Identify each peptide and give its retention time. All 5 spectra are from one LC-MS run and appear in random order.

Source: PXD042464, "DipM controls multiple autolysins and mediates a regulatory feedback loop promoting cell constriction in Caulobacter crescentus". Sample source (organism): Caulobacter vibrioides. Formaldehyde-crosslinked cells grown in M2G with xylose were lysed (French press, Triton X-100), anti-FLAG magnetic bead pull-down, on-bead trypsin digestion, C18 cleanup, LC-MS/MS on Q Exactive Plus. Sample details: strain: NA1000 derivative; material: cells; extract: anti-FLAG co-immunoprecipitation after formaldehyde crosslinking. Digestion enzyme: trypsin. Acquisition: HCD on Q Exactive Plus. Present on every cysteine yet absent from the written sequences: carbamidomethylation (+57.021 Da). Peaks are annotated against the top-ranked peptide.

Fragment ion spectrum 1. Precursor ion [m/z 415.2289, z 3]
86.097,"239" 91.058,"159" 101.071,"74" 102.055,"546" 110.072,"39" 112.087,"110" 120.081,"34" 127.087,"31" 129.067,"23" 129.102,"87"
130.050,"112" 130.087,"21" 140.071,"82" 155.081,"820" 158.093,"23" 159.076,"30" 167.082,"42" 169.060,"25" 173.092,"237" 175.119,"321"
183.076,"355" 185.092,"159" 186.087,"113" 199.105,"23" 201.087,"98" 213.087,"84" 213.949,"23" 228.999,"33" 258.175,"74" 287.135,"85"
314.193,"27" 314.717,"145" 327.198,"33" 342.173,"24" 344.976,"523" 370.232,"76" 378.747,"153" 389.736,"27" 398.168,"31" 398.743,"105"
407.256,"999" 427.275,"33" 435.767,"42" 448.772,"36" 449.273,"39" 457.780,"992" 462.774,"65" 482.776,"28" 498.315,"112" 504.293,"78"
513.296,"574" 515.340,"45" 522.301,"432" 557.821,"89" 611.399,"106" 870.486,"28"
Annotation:
175.119 y1 +R
515.340 y4 +ALR
258.175 y4++
314.717 y5++ +L
378.747 y6++ +Q
407.256 y7++ +G
457.780 y8++ +T
522.301 y9++ +E
557.821 y10++ +A
201.087 b2 +EA
158.093 y1-NH3
314.193 y2-NH3
427.275 y3-NH3
498.315 y4-NH3
611.399 y5-NH3
370.232 y6-NH3++
398.743 y7-NH3++
448.772 y8-H2O++
513.296 y9-H2O++
183.076 b2-H2O
102.055 a1
173.092 a2
159.076 int. TG
186.087 int. GQ
287.135 int. TGQ
86.097 imm. L/I
101.071 imm. Q
112.087 imm. R-NH3
449.273 y8-H2O++ iso1
Best match: EAETGQLALRR
Certainty: 99%
Eluted at 16.9 min

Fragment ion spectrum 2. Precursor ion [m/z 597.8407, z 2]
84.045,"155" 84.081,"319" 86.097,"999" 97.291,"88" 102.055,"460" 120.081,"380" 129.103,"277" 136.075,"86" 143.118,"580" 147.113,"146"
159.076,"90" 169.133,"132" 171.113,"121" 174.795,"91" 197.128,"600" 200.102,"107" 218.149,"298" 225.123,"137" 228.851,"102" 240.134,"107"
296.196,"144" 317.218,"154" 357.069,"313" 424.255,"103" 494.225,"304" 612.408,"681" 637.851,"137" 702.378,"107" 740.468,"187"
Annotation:
147.113 y1 +K
218.149 y2 +A
317.218 y3 +V
612.408 y6 +PVV
740.468 y8 +GA
225.123 b2 +[-17.0265]-QL
129.103 y1-H2O
494.225 b5-H2O
84.045 a1
197.128 a2
143.118 int. VA-CO
159.076 int. TG
171.113 int. VA
296.196 int. PVV
84.081 imm. K-NH3
86.097 imm. L/I
102.055 imm. E
Best match: [-17.0265]-QLETGAPVVVAK
Certainty: 99%
Eluted at 41.8 min

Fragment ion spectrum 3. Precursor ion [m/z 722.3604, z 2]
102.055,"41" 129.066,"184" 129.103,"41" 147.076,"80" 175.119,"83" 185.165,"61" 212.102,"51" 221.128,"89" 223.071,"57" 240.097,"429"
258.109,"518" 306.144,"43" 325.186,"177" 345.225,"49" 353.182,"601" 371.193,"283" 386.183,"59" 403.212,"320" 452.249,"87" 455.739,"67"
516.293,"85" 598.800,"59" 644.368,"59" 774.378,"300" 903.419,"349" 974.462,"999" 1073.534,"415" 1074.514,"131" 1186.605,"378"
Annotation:
175.119 y1 +R
403.212 y3 +PM
516.293 y4 +L
774.378 y6 +EE
903.419 y7 +E
974.462 y8 +A
1073.534 y9 +V
1186.605 y10 +L
258.109 b2 +EQ
371.193 b3 +L
386.183 y3-NH3
240.097 b2-H2O
353.182 b3-H2O
452.249 b4-H2O
102.055 a1
Best match: EQLVAEEELPMR
Certainty: 99%
Eluted at 39.0 min

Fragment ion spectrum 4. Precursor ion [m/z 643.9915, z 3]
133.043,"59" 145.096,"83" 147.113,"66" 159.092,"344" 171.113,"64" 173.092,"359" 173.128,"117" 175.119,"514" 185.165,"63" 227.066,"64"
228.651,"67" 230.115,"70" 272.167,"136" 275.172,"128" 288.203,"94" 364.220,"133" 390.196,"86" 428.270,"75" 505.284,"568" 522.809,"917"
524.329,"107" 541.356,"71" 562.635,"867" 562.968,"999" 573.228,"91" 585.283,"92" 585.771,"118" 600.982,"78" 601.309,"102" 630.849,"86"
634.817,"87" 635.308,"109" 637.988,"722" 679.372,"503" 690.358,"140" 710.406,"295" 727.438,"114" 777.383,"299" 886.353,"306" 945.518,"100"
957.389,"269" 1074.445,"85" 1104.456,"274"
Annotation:
175.119 y1 +R
272.167 y2 +P
428.270 y3 +R
541.356 y4 +I
727.438 y5 +W
364.220 y5++
522.809 y8++ +AFV
630.849 y10++ +TD
679.372 y11++ +P
562.635 y14+++ +GDR
573.228 b5
886.353 b8 +PTD
957.389 b9 +A
1104.456 b10 +F
524.329 y4-NH3
710.406 y5-NH3
227.066 b2-H2O
637.988 precursor-H2O+++
159.092 imm. W
562.968 y14+++ iso1
Best match: EDGDRPTDAFVWIRPR
Certainty: 99%
Eluted at 42.7 min

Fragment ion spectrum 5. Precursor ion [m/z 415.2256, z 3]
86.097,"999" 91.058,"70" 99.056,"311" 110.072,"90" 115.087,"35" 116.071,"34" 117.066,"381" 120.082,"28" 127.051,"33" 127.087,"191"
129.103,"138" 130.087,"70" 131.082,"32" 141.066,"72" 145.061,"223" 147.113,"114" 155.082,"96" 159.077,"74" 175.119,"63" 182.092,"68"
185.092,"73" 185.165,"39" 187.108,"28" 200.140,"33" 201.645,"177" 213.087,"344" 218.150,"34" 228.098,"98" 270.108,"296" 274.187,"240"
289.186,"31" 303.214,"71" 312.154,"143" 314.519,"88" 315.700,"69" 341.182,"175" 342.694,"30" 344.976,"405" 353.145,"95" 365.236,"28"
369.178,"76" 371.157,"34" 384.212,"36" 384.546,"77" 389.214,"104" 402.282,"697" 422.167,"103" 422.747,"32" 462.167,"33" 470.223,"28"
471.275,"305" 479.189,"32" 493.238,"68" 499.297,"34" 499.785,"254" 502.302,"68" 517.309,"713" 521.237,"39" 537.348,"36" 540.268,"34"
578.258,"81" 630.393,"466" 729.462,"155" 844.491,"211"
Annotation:
147.113 y1 +K
303.214 y2 +R
402.282 y3 +V
201.645 y3++
517.309 y4 +D
630.393 y5 +I
315.700 y5++
729.462 y6 +V
365.236 y6++
844.491 y7 +D
422.747 y7++
471.275 y8++ +P
499.785 y9++ +G
145.061 b2 +GS
129.103 y1-H2O
130.087 y1-NH3
499.297 y4-H2O
127.051 b2-H2O
228.098 b3-H2O
117.066 a2
127.087 int. GP-CO
131.082 int. TG-CO
141.066 int. TG-H2O
155.082 int. GP
159.077 int. TG
185.092 int. PD-CO
213.087 int. PD
270.108 int. GPD
312.154 int. PDV
369.178 int. GPDV
371.157 int. TGPD
540.268 int. PDVID
86.097 imm. L/I
Best match: GSTGPDVIDVRK
Certainty: 99%
Eluted at 19.4 min